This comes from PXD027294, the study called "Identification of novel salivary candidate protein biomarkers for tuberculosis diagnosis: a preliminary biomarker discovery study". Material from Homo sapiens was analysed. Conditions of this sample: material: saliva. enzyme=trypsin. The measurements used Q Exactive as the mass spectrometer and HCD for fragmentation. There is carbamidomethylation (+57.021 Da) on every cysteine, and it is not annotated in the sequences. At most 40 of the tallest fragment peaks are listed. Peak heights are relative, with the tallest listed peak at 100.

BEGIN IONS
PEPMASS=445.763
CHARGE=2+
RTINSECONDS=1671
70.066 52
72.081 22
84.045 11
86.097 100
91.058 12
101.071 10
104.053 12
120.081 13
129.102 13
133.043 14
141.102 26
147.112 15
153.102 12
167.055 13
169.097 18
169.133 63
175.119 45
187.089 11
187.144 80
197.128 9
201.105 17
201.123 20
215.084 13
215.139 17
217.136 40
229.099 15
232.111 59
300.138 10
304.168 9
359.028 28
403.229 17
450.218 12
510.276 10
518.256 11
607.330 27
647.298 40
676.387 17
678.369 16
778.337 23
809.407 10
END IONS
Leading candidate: TILLSSEK
ID confidence: very low
Explained peaks: 84.045 is immonium E-H2O | 86.097 is immonium L/I | 129.102 is y1-H2O | 147.112 is y1 | 187.144 is a2 | 197.128 is b2-H2O | 215.139 is b2 | 450.218 is y4 | 676.387 is y6